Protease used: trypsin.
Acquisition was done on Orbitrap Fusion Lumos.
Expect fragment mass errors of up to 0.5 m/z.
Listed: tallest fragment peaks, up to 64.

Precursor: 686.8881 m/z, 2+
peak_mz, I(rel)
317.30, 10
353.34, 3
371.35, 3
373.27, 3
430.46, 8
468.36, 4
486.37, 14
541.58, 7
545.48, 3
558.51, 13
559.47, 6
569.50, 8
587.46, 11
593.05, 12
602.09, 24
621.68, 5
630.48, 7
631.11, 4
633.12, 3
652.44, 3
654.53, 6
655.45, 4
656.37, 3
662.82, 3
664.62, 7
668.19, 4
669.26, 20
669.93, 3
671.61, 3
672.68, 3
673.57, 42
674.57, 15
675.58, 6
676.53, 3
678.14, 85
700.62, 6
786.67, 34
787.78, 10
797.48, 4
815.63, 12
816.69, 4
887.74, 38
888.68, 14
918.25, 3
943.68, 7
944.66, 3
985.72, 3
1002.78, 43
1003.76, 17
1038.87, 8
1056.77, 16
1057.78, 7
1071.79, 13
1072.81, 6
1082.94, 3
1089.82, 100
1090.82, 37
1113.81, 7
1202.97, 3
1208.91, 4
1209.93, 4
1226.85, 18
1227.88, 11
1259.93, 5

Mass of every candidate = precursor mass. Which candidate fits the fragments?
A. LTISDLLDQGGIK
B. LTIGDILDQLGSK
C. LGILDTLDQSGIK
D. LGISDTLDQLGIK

D
Matched fragment ions of the b and y series: 6 for A, 4 for B, 10 for C and 22 for D.

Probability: 0.99
Explained peaks:
317.30	y3
353.34	b4-H2O
371.35	b4
430.46	y4
468.36	b5-H2O
486.37	b5
541.58	y5-NH3
545.48	y10(2+)
558.51	y5
569.50	b6-H2O
587.46	b6
593.05	y11-H2O(2+)
602.09	y11(2+)
630.48	y12(2+)
673.57	y6
674.57	y6+i
678.14	parent-H2O(2+)
700.62	b7
786.67	y7
787.78	y7+i
815.63	b8
816.69	b8+i
887.74	y8
888.68	y8+i
943.68	b9
944.66	b9+i
985.72	y9-NH3
1002.78	y9
1003.76	y9+i
1038.87	b10-H2O
1056.77	b10
1057.78	b10+i
1071.79	y10-H2O
1089.82	y10
1090.82	y10+i
1113.81	b11
1202.97	y11
1208.91	b12-H2O
1226.85	b12
1227.88	b12+i
1259.93	y12